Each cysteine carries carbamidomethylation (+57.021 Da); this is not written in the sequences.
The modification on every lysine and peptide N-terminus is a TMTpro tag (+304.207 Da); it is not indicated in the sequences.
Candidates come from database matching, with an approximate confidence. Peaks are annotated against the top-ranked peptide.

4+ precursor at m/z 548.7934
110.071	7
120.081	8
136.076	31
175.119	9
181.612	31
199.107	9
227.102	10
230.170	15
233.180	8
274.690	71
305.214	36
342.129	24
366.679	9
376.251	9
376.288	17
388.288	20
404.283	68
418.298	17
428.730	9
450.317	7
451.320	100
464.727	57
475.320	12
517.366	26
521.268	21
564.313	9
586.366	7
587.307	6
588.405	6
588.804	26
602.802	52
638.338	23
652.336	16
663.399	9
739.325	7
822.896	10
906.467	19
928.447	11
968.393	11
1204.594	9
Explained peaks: y_1 451.320; y_2(2+) 274.690; y_3 663.399; b_1 404.283; b_2 517.366; b_6 928.447; b_8 1204.594; a_1 376.288; internal PE-CO 199.107; internal PE 227.102; internal PED 342.129; imm. Y 136.076; tag ion 305.214
Candidate: VLCGGDIYVPEDPK, carrying a sodium ion in place of a proton (+21.982 Da) at an undetermined site
Confidence: fairly confident, 90%
Taxon: Homo sapiens
Measured neutral mass: 2191.144 Da

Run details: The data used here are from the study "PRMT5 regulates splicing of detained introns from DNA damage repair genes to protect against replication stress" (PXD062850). The sample analysed here came from Homo sapiens. Digestion enzyme: trypsin. Recorded with HCD fragmentation (instrument: Orbitrap Eclipse).